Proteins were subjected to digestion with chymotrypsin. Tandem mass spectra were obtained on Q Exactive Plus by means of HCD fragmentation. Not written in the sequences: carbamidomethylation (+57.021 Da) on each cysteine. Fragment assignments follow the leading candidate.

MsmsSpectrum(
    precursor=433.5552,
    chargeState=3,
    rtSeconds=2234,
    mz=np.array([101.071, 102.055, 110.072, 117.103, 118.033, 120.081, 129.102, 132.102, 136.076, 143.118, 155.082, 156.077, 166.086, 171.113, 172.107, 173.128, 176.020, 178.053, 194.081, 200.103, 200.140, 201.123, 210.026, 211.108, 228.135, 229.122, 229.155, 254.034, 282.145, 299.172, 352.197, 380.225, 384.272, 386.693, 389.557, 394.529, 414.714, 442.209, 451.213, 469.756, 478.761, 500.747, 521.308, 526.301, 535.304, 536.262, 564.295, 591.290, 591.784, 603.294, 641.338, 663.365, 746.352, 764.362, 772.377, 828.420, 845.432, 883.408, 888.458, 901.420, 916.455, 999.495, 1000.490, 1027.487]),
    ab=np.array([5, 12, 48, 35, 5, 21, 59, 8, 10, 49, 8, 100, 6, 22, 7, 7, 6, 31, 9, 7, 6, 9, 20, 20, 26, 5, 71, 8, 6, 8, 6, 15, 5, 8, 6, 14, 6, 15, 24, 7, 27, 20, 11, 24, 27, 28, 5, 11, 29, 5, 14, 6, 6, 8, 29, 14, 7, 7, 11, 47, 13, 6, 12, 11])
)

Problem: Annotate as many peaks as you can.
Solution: 156.077 [y1 +H] | 641.338 [y5] | 772.377 [y6 +M] | 386.693 [y6++] | 901.420 [y7 +E] | 451.213 [y7++] | 1000.490 [y8 +V] | 500.747 [y8++] | 536.262 [y9++ +A] | 228.135 [b2 +VQ] | 299.172 [b3 +A] | 352.197 [y3-H2O] | 883.408 [y7-H2O] | 442.209 [y7-H2O++] | 591.290 [y10-H2O++] | 591.784 [y10-NH3++] | 211.108 [b2-NH3] | 282.145 [b3-NH3] | 380.225 [b4-H2O] | 200.140 [a2] | 143.118 [internal AV-CO] | 171.113 [internal AV] | 172.107 [internal QA-CO] | 200.103 [internal QA] | 101.071 [imm. Q] | 102.055 [imm. E] | 110.072 [imm. H]

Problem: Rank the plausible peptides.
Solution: VQAVEMDRTLH
Reliability: 99%
Other contenders: none

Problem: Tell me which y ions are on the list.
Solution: y1, y5, y6, y7, y8 and y9.